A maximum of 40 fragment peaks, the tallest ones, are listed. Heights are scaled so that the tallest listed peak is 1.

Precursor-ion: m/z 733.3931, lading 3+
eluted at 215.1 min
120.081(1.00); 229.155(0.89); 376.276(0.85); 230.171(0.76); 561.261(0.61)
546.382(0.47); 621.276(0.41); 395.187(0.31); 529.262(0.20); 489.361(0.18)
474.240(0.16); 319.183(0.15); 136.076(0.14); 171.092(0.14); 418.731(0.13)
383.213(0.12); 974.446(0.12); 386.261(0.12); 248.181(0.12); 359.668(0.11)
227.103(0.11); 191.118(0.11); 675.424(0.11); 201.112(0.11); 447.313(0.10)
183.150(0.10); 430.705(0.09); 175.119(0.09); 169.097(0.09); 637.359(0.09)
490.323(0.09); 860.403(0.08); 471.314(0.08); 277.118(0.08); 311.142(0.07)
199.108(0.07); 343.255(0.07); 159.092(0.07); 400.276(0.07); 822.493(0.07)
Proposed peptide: [TMT6plex]-EDM[Oxidation]PAANFALAFEGLK[TMT6plex] (prob. 99%)
Formula: C94[13C]8H158N20[15N]2O29S; Matched intensity: 48%; Backbone bonds with an ion: 9 of 15; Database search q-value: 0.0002; Order not shown by the fragments: E1-D2, P4-A6, F8-A11
Explained peaks:
ion	m/z
y1	376.276
y2	489.361
y3	546.382
y4	675.424
y5	822.493
b2	474.240
b3	621.276
b6	860.403
b7	974.446
F immonium	120.081
intact tag	230.171

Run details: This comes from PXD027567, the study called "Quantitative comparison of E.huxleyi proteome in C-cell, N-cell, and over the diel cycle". In terms of species, the sample is from Emiliania huxleyi. Proteins were proteolysed with trypsin. Measured on Q Exactive HF (HCD).